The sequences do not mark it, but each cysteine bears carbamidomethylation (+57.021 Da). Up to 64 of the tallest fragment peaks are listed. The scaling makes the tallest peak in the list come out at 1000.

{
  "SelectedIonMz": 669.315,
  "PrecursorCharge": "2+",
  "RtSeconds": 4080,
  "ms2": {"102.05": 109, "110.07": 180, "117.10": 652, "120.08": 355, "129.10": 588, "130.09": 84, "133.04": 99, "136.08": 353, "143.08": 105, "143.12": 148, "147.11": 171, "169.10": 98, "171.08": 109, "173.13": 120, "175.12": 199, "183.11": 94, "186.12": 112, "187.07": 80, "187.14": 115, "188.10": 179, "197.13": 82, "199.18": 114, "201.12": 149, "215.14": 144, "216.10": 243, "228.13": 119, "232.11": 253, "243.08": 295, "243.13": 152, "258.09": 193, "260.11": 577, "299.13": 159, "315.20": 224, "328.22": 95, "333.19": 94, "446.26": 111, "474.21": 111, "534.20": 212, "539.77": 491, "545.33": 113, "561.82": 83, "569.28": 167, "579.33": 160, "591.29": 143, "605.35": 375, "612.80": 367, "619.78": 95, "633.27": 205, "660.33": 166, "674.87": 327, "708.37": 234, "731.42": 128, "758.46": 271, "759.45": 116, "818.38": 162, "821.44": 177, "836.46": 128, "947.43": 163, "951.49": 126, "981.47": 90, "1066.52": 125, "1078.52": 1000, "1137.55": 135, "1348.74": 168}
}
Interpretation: VCPCFEVGKEL, probability 0.99
Formula: C58H92N14O18S2
Calculated mass: 1336.6155 Da
Explained intensity: 29%
Cleavages seen: 6 of 10
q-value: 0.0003
Matched peaks: 102.05 Imm-E | 120.08 Imm-F | 133.04 Imm-C(cam) | 232.11 a2 | 243.13 y2-18 | 260.11 b2 | 446.26 y4 | 539.77 y9^2 | 545.33 y5 | 619.78 y10^2 | 633.27 internal-PCFEV | 821.44 y7 | 981.47 y8 | 1078.52 y9

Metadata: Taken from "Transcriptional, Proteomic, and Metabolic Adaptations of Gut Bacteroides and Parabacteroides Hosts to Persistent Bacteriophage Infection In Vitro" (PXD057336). Proteins were cut into peptides with trypsin. Instrument used: Orbitrap Exploris 480. Fragmentation used: HCD.